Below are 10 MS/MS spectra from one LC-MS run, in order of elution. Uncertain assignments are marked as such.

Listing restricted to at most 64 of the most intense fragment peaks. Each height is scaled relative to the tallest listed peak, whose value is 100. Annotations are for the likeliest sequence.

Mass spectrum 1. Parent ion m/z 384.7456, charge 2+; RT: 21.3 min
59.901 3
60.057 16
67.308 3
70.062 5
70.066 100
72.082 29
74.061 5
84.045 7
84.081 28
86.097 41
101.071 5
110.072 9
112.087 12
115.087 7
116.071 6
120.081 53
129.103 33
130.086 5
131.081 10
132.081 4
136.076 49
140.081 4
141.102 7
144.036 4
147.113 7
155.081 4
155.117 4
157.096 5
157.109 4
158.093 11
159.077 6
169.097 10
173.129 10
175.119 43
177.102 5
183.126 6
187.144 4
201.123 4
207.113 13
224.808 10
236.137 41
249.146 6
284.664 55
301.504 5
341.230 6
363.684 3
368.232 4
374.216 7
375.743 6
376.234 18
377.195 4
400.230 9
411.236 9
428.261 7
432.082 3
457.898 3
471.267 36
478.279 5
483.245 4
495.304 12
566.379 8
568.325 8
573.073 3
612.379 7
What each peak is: imm. P 70.066; y1 175.119; imm. L/I 86.097; imm. V 72.082; p-NH3 2+ 376.234; imm. R-NH3 112.087; b5 495.304; y1-NH3 158.093; y4-NH3 411.236; y6 612.379; y4 428.261; b3 341.230; p-H2O 2+ 375.743; b5-NH3 478.279; y1-H2O 157.109
What it could be:
1) RALPGVR (0.65)
2) anything else (0.35)

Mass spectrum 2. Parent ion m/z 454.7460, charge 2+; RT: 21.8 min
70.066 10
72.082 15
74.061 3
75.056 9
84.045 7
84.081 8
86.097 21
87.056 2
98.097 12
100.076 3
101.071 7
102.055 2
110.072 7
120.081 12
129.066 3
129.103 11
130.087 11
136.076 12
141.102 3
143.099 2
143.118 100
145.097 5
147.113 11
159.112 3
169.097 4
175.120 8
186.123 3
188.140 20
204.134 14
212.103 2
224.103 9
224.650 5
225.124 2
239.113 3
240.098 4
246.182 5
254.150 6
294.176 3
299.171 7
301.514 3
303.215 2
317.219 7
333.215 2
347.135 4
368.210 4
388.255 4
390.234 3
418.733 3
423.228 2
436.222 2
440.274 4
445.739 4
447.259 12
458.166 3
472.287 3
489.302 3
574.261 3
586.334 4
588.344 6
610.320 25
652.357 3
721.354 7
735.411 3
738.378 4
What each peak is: no assignments
What it could be: none found

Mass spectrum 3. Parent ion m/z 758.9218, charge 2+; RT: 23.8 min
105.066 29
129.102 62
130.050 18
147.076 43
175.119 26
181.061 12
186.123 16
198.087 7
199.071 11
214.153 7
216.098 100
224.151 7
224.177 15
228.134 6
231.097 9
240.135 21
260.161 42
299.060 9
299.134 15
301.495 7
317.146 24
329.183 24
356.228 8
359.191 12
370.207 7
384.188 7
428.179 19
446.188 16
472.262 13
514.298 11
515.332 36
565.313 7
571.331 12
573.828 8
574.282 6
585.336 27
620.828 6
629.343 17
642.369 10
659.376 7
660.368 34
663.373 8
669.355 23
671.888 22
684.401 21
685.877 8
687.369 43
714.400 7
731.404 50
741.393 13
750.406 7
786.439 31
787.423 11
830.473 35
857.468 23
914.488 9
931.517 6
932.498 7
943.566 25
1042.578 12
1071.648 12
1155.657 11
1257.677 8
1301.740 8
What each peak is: no assignments
What it could be: unknown

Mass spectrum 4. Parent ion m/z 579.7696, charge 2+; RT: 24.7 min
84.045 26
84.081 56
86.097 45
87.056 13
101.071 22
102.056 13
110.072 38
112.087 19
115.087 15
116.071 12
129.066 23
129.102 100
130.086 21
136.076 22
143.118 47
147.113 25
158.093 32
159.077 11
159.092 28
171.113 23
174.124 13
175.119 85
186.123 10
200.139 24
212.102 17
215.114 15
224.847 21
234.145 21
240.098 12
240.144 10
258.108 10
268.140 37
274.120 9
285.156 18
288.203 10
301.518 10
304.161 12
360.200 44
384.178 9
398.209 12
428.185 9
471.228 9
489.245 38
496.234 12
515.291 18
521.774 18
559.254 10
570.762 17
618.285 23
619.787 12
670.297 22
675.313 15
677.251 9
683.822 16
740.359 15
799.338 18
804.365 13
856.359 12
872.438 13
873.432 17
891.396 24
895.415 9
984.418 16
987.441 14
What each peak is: no assignments
What it could be: no peptide assigned

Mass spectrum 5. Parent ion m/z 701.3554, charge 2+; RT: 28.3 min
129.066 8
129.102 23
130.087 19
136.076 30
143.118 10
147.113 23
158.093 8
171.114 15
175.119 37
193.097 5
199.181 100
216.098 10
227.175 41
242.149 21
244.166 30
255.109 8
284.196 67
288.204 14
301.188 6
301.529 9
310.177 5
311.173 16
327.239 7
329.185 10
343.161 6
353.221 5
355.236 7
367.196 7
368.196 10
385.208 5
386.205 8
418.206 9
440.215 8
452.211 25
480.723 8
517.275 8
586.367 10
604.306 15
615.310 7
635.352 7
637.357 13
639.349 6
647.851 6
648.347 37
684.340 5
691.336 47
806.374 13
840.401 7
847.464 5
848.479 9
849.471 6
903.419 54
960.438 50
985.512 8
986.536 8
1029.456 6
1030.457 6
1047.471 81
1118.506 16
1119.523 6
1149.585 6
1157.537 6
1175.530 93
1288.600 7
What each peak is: no assignments
What it could be: unknown

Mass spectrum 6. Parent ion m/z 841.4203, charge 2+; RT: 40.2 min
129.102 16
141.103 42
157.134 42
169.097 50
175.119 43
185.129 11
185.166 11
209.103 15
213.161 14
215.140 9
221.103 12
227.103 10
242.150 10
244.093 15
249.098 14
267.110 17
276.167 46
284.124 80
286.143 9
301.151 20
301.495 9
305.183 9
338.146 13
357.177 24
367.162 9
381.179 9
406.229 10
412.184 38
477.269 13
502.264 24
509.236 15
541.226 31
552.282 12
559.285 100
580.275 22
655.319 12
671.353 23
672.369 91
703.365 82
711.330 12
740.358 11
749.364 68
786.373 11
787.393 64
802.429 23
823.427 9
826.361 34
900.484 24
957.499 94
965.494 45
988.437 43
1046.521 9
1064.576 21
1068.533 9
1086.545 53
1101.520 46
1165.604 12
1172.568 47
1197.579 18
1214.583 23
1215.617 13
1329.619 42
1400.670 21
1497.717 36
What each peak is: no assignments
What it could be: not identified
Part of the spectrum fits: LEEHALSDDYFVSR (2+, m/z 840.90): y1 175.119; b4 509.236; b5 580.275; y5 671.353; y6 786.373; y8 988.437; y9 1101.520

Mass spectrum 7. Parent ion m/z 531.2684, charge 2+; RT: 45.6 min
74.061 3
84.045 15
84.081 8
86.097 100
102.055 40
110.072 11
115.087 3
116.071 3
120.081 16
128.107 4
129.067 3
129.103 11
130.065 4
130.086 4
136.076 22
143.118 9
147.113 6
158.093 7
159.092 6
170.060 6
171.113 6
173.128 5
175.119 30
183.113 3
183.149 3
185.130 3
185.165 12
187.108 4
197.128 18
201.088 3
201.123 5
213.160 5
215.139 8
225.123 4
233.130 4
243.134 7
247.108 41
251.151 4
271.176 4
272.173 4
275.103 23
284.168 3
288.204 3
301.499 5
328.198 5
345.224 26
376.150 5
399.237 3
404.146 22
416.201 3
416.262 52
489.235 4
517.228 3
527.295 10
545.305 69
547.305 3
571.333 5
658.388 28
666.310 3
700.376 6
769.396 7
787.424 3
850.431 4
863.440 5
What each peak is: no assignments
What it could be: not identified

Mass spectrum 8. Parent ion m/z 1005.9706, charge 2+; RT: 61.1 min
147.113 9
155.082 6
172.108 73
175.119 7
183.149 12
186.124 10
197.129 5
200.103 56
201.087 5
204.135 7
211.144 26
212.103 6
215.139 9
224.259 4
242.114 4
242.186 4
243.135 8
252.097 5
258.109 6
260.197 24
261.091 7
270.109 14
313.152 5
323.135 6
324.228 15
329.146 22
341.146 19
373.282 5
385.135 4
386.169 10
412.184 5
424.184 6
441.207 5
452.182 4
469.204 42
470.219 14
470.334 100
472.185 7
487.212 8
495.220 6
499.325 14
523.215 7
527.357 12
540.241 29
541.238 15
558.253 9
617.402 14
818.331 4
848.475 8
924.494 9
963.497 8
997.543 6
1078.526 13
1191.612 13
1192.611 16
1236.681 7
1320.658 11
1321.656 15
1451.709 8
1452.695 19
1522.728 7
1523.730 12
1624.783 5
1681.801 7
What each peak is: no assignments
What it could be: unknown

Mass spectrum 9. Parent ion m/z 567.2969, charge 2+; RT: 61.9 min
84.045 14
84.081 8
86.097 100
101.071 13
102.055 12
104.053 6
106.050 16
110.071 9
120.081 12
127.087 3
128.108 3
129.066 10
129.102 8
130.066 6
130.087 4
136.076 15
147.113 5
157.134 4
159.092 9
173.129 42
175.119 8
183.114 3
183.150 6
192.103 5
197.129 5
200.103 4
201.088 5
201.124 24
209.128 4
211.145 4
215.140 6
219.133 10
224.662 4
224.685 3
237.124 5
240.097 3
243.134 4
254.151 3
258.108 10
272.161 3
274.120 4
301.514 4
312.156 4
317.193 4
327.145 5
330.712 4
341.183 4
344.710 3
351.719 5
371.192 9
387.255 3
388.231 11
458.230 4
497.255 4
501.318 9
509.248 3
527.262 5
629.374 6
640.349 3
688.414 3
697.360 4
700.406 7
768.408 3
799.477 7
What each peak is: imm. L/I 86.097; a2 173.129; b2 201.124; y1 106.050; imm. E-H2O 84.045; int(GA-CO) 101.071; imm. E 102.055; y2 219.133; int(GA) 129.066; int(GAE) 258.108; imm. W 159.092; int(LGAE) 371.192; int(EL-CO) 215.140; int(AE) 201.088; b5-H2O 527.262; int(EL) 243.134; b7-H2O 697.360; b4-H2O 341.183; y5-H2O 458.230; int(SW) 274.120; b2-H2O 183.114; b3-H2O 254.151; b3 272.161; b8-H2O 768.408; b6-H2O 640.349; int(GAE-H2O) 240.097
What it could be:
1) TVASWLGAELS (0.60)
2) anything else (0.40)

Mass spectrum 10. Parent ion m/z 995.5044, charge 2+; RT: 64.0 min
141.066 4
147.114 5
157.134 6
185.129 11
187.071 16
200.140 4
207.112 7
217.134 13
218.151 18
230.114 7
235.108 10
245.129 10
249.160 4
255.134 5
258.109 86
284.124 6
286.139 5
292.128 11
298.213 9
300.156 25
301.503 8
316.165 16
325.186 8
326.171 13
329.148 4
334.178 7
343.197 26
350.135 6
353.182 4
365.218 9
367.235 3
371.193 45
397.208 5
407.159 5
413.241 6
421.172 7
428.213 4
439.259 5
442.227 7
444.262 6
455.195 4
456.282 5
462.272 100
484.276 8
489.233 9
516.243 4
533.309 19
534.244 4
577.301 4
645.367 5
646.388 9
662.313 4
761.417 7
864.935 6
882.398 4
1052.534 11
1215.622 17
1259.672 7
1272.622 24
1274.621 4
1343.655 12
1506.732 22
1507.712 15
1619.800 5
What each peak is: no assignments
What it could be: not identified

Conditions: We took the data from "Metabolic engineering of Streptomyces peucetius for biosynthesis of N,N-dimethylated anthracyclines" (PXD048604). Biological source: Streptomyces peucetius subsp. caesius. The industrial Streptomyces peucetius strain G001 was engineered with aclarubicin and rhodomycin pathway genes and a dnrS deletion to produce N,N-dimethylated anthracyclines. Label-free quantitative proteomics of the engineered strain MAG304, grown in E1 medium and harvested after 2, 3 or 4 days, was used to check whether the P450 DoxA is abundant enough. Protease: trypsin. Fragmentation was carried out by HCD, with Q Exactive HF as the instrument.